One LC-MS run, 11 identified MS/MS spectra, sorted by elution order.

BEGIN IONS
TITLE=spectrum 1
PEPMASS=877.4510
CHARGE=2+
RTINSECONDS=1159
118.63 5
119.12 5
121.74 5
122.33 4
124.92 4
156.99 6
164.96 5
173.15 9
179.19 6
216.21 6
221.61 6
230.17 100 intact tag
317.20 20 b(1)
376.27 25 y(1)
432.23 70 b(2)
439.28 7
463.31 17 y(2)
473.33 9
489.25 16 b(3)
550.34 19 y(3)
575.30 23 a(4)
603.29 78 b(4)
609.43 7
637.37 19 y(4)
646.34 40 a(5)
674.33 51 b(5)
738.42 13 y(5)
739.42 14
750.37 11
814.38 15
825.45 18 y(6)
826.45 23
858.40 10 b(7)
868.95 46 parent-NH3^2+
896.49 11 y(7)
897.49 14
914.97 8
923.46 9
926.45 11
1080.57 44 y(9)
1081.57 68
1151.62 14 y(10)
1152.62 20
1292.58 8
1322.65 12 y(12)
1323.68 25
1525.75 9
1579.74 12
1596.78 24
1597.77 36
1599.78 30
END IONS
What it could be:
* (+229.16)-SDGNAPSASTSSSK(+229.16) [99%]
Backbone bonds with an ion: 12 of 13

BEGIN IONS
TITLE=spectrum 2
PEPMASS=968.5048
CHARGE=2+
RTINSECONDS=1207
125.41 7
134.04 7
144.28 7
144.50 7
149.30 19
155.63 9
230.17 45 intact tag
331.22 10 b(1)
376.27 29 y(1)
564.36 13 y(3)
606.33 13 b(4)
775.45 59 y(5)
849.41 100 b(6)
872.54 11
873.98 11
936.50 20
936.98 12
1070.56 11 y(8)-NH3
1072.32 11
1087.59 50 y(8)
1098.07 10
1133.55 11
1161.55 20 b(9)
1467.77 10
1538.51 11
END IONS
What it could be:
* (+229.16)-TSSTQDPSQPNSTK(+229.16) [90%]
Backbone bonds with an ion: 6 of 13

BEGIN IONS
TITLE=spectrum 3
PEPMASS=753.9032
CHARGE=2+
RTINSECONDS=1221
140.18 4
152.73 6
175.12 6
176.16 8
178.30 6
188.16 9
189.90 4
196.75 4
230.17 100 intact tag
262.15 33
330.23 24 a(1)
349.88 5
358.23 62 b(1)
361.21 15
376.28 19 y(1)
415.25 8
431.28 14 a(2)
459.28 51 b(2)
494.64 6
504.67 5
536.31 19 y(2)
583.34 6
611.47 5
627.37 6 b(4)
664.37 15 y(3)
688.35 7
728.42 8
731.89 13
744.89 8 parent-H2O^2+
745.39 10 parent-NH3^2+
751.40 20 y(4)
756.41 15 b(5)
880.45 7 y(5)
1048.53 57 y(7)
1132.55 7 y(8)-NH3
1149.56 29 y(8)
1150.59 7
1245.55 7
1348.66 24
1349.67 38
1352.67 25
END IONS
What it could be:
* (+229.16)-QTPAESQC(+57.02)K(+229.16) [99%]
Backbone bonds with an ion: 7 of 8

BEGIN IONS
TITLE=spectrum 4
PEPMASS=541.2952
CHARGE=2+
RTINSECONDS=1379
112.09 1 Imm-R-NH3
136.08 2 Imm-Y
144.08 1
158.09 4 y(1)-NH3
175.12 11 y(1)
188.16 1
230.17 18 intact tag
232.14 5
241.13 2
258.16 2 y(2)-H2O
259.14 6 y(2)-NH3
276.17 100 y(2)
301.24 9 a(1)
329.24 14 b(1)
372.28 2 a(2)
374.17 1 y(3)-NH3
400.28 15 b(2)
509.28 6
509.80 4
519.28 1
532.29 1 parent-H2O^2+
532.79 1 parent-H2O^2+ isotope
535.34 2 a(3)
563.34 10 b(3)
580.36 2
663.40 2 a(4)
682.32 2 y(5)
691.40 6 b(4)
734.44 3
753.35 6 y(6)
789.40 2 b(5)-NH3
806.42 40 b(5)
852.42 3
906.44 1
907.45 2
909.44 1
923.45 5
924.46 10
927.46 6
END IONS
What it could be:
* (+229.16)-VAYQDTR [99%]
Backbone bonds with an ion: 6 of 6

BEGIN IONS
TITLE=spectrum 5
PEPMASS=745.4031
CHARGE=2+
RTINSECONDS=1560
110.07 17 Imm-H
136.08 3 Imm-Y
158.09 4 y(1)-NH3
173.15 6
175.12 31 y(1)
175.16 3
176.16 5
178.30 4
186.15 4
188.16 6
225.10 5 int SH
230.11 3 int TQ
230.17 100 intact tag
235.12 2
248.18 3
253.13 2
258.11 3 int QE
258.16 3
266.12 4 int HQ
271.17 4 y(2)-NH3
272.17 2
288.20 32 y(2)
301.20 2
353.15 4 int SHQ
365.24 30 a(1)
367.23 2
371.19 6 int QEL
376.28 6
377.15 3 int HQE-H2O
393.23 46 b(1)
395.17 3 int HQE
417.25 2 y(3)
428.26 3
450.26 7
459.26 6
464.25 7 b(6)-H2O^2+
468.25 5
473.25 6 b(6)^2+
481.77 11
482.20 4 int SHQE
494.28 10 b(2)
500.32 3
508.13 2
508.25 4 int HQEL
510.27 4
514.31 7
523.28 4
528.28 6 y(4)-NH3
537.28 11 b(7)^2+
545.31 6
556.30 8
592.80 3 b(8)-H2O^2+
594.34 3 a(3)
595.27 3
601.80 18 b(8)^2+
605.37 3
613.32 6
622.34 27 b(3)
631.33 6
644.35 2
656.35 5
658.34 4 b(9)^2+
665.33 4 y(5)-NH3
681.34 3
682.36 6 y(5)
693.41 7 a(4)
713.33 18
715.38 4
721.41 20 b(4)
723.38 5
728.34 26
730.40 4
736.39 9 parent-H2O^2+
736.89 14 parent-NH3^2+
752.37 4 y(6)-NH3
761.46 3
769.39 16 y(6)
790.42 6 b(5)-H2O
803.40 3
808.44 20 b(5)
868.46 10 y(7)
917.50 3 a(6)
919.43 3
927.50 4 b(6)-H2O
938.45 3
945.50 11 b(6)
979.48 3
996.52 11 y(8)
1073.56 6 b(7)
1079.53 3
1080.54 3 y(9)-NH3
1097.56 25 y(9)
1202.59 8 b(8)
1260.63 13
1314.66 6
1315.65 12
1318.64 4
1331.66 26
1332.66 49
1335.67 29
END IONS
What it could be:
* (+229.16)-YTQVSHQELR [99%]
Backbone bonds with an ion: 9 of 9

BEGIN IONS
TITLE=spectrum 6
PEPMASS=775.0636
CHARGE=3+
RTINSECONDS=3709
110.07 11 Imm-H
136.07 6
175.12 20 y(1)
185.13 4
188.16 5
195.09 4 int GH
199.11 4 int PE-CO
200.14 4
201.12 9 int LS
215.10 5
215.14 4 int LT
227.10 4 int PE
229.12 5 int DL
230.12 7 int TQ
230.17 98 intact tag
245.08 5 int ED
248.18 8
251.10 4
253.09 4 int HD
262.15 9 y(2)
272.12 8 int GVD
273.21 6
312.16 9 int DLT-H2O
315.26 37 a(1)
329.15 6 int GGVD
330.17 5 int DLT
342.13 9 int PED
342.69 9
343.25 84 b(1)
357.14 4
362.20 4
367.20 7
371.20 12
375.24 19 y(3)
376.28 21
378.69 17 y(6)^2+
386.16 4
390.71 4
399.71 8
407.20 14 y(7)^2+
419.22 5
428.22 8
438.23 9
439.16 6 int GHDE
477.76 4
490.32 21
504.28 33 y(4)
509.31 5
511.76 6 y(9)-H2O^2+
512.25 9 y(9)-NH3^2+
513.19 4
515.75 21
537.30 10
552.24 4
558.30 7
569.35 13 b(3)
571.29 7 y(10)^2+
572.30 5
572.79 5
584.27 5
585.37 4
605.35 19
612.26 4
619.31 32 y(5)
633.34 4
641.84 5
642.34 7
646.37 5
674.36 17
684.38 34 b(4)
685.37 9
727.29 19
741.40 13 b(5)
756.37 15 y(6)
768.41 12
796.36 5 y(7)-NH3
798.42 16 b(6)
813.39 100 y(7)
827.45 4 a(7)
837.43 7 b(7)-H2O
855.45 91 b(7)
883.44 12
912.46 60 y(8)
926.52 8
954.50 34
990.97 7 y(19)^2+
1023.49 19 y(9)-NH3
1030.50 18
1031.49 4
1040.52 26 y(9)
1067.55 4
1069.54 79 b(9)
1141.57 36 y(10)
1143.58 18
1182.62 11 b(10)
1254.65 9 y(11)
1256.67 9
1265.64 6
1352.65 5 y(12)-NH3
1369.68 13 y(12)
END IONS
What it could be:
* (+229.16)-IPEDGGGVDLTQVGHDELSR [99%]
Backbone bonds with an ion: 18 of 19

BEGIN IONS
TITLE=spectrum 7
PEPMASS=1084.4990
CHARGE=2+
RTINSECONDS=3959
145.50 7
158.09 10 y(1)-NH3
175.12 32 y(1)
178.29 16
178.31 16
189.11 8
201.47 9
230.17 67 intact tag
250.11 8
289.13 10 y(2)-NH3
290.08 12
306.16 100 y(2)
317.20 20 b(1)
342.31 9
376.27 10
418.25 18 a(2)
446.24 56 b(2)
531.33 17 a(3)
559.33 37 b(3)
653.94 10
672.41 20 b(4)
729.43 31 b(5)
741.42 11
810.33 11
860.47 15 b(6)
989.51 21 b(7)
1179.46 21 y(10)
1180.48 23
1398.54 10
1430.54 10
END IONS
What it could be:
* (+229.16)-SELLGMEPSGEC(+57.02)EVDMR [99%]
Backbone bonds with an ion: 9 of 16

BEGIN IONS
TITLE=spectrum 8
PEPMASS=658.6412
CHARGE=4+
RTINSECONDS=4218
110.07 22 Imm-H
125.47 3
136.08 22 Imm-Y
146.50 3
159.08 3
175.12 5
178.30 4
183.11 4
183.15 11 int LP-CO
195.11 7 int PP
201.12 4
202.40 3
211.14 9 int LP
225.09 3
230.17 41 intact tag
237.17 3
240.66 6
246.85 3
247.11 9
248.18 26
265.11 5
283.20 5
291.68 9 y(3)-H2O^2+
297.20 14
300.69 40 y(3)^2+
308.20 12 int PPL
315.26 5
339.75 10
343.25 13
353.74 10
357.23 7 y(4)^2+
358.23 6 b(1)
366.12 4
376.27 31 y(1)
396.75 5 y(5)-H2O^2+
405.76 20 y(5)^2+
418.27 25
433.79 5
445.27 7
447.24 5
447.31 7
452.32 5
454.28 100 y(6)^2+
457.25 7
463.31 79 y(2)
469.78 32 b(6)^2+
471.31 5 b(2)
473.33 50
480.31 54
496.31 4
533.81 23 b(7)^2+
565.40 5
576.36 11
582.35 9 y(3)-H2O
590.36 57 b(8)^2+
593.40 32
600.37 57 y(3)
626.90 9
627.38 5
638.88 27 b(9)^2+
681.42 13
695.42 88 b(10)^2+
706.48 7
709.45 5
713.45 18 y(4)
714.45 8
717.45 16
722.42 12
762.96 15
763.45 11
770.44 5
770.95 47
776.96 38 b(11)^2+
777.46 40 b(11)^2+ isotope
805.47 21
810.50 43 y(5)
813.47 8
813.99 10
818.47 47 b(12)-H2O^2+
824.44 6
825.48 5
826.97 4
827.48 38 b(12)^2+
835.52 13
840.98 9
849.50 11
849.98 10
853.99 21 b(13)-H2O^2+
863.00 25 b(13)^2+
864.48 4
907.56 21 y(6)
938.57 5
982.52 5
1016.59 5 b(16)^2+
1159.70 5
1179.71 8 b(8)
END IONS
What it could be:
* (+229.16)-QLVRPDQLPIYTAPPLHSK(+229.16) [99%]
Backbone bonds with an ion: 15 of 18

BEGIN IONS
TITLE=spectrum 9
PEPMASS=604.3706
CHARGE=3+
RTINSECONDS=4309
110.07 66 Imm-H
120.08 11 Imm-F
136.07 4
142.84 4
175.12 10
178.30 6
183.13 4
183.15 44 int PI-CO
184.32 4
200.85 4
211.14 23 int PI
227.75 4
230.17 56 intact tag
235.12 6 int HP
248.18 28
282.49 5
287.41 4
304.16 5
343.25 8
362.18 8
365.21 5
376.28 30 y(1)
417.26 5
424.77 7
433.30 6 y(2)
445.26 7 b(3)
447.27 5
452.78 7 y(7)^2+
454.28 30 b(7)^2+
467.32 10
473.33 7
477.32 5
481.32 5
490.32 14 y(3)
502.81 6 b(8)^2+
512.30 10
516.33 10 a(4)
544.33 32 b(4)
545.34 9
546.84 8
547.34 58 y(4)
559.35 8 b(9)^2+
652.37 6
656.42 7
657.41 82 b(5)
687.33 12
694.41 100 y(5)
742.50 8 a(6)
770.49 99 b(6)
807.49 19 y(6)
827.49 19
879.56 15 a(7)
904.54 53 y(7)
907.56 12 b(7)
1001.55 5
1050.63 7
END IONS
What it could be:
* (+229.16)-TGGVLLHPIFGGGK(+229.16) [99%]
Backbone bonds with an ion: 11 of 13

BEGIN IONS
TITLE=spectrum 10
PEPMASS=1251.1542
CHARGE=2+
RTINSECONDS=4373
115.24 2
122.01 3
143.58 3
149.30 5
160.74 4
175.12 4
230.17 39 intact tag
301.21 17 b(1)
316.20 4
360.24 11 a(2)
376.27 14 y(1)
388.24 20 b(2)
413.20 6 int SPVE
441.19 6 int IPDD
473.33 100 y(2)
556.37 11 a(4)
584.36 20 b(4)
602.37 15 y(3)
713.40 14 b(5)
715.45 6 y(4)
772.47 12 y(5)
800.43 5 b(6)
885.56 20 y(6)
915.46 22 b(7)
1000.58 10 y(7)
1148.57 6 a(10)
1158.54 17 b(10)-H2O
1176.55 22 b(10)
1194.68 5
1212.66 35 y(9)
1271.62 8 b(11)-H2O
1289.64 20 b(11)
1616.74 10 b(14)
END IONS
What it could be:
* (+229.16)-ASPVESDSSSIPDDLGLEPK(+229.16) [99%]
Backbone bonds with an ion: 15 of 19

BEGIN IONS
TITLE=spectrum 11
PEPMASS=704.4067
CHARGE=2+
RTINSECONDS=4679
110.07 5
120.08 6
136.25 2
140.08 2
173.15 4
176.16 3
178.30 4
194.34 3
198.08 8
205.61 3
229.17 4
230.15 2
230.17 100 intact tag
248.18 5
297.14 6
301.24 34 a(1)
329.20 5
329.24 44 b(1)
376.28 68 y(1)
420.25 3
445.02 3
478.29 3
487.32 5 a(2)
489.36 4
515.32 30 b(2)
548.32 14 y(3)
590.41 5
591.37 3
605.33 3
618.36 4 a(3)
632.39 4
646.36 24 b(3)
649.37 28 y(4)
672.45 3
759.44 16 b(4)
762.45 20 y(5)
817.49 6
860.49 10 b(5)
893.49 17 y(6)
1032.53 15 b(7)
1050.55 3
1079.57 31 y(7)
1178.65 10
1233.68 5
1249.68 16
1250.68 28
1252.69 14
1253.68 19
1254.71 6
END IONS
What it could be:
* (+229.16)-VWMLTGDK(+229.16) [99%]
Backbone bonds with an ion: 6 of 7

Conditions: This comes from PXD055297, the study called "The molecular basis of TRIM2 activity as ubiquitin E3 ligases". The study's record names Homo sapiens and Mus musculus. The proteins were cleaved with trypsin. Fragmentation | HCD.